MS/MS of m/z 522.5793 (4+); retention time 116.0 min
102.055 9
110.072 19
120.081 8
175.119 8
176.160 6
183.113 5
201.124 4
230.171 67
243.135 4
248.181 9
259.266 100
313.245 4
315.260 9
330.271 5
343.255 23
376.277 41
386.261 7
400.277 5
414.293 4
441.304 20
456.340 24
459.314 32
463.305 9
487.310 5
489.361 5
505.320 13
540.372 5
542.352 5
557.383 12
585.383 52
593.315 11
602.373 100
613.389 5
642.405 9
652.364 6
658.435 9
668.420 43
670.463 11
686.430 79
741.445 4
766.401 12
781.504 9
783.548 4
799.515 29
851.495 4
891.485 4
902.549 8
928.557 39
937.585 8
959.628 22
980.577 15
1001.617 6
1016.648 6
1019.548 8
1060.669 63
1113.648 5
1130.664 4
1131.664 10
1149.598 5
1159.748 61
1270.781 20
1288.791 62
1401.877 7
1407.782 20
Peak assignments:
- 376.277: y1 +K[+229.1629]
- 505.320: y2 +E
- 602.373: y3 +P
- 959.628: y4 +K[+229.1629]
- 1159.748: y6 +VT
- 1288.791: y7 +E
- 1401.877: y8 +L
- 343.255: b1 +[+229.1629]-I
- 456.340: b2 +I
- 585.383: b3 +E
- 686.430: b4 +T
- 799.515: b5 +L
- 928.557: b6 +E
- 487.310: y2-H2O
- 1270.781: y7-H2O
- 668.420: b4-H2O
- 781.504: b5-H2O
- 315.260: a1
- 557.383: a3
- 658.435: a4
- 183.113: int VT-H2O
- 201.124: int VT
- 243.135: int IE
- 441.304: int TK[+229.1629]-H2O
- 459.314: int TK[+229.1629]
- 102.055: immonium E
- 230.171: tag ion
Interpretation: [+229.1629]-IIETLEVTK[+229.1629]PEK[+229.1629] (confidence 99%)
Modified residues: a TMT 6/10/11-plex tag on the N-terminus, a TMT 6/10/11-plex tag on K9 and a TMT 6/10/11-plex tag on K12
Elemental formula: C87[13C]12H170N17[15N]3O27
Monoisotopic mass: 2086.2858 Da
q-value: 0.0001
From protein: Uncharacterized protein YkzE (ykzE, O31659)
Protein positions: 38-49
Protein's organism: Bacillus subtilis
Measured neutral mass: 2086.288 Da

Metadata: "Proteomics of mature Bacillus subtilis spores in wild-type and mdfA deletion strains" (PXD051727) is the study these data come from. The specimen is from Bacillus subtilis PY79. Digestion enzyme: trypsin. Instrument of acquisition: Orbitrap Fusion.